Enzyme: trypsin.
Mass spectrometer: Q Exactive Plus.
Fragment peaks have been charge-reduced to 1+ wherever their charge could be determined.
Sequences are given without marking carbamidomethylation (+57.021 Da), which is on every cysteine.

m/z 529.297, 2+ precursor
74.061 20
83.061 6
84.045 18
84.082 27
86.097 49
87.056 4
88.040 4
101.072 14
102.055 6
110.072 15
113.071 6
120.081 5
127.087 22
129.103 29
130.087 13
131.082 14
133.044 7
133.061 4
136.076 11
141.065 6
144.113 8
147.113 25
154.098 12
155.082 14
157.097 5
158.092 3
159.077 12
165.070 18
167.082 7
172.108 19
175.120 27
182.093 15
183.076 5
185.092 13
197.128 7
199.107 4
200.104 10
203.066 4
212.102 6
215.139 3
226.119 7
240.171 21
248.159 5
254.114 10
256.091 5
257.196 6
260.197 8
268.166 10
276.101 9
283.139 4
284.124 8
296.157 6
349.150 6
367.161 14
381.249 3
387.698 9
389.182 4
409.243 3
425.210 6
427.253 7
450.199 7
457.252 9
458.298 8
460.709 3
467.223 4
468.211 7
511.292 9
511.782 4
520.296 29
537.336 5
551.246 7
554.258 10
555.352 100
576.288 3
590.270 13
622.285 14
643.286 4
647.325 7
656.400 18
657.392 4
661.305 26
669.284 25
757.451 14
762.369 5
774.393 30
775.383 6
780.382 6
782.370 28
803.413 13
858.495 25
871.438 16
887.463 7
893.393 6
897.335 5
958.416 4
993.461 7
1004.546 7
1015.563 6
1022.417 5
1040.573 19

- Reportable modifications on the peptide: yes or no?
  No, none.

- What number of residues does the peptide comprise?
  The peptide is 10 residues long.

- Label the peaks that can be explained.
  147.113 (y1 +K) | 260.197 (y2 +L) | 458.298 (y4 +PT) | 555.352 (y5 +P) | 656.400 (y6 +T) | 757.451 (y7 +T) | 858.495 (y8 +T) | 200.104 (b2 +QA) | 129.103 (y1-H2O) | 130.087 (y1-NH3) | 537.336 (y5-H2O) | 182.093 (b2-H2O) | 183.076 (b2-NH3) | 283.139 (b3-H2O) | 284.124 (b3-NH3) | 101.072 (a1) | 172.108 (a2) | 520.296 (precursor-H2O^2+) | 409.243 (PPTL internal) | 74.061 (imm(T)) | 84.045 (imm(Q-NH3)) | 84.082 (imm(K-NH3)) | 86.097 (imm(L/I))

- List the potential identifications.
  QATTTPPTLK
Confidence in the match: confident

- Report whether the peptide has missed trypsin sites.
  None present.

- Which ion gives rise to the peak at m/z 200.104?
  m/z 200.104 is due to b2, that is, the first 2 residues (QA), charge 1+.

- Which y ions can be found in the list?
  y1, y2, y4, y5, y6, y7 and y8.

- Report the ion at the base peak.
  m/z 555.352 is identified as y5, representing the last 5 residues (PPTLK), charge 1+.